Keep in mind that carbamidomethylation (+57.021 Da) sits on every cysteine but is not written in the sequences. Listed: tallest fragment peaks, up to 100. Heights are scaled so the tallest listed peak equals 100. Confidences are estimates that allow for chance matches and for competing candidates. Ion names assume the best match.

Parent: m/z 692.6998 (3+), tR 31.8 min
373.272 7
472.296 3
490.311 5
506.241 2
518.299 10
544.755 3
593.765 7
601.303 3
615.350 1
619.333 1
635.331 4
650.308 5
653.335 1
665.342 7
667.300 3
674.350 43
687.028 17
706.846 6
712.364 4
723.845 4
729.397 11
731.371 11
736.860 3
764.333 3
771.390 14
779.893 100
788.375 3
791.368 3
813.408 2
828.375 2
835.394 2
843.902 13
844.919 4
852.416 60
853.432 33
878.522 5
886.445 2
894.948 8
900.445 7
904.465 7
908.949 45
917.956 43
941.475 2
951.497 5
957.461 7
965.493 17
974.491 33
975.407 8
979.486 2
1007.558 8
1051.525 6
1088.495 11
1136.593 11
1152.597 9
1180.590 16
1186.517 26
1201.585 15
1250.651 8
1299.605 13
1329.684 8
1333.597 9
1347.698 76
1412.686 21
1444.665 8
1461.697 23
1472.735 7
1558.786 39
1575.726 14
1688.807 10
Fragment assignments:
878.522,y7
1007.558,y8
1136.593,y9
1250.651,y10
1347.698,y11
674.350,y11^2
731.371,y12^2
1558.786,y13
779.893,y13^2
853.432,y14^2
917.956,y15^2
974.491,y16^2
518.299,b4
615.350,b5
729.397,b6
852.416,b14^2
908.949,b15^2
965.493,b16^2
1329.684,y11-H2O
665.342,y11-H2O^2
771.390,y13-NH3^2
1688.807,y14-NH3
844.919,y14-NH3^2
712.364,b6-NH3
1051.525,b9-H2O
843.902,b14-NH3^2
900.445,b15-NH3^2
687.028,parent-NH3^3
506.241,SRFD internal
Proposed peptide: KIEFPNPNEESRFDILK - 0.99
Modifications: none
Elemental formula: C94H146N24O29
Calculated monoisotopic mass: 2075.0688 Da
Bond coverage: 13 of 16
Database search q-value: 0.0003
Precursor neutral mass: 2075.078 Da
Residues the ladder does not order: S11-D14

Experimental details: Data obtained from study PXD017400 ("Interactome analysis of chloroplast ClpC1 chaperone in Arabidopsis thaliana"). The sample was obtained from Arabidopsis thaliana. Experimental condition: material: rosette leaf, StrepTactin affinity eluate. The protease here was trypsin. The experiment used Q Exactive as its mass spectrometer.